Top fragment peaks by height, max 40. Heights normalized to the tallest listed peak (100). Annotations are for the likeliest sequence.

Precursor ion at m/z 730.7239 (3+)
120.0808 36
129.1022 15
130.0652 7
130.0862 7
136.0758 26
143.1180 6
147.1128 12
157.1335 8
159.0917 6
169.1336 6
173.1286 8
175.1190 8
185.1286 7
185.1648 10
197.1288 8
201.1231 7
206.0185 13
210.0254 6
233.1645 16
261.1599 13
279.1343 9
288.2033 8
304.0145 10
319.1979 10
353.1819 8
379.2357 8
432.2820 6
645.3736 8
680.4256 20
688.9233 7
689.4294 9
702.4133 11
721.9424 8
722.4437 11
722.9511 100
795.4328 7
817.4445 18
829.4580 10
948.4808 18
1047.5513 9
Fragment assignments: 120.0808 -> immonium F, 129.1022 -> y1-H2O, 130.0862 -> y1-NH3, 147.1128 -> y1, 201.1231 -> y2-NH3, 233.1645 -> a2, 261.1599 -> b2, 319.1979 -> y3, 432.2820 -> y4, 702.4133 -> y7, 817.4445 -> y8, 948.4808 -> y9, 1047.5513 -> y10
Sequence: LFEPSNGTLLAVMDGNVITAK [0.90]
Modifications: none
Calculated mass: 2189.1402 Da
Precursor mass error: +4.4 ppm
Matched intensity: 34%
Bond coverage: 8 of 20
Protein: Ketimine reductase mu-crystallin (CRYM, Q14894)
Residues: 98-118
Observed mass: 2189.150 Da
Order taken from the database: L1-F2, E3-A11, G15-V17, T19-A20

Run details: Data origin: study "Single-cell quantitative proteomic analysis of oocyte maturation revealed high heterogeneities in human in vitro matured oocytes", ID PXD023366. The sample was sourced from Homo sapiens. Recorded for this sample: material: oocyte (single cell); time: germinal vesicle stage; treatment: none (immature). Cleavage enzyme: trypsin. How were the spectra acquired? On Q Exactive HF, using HCD.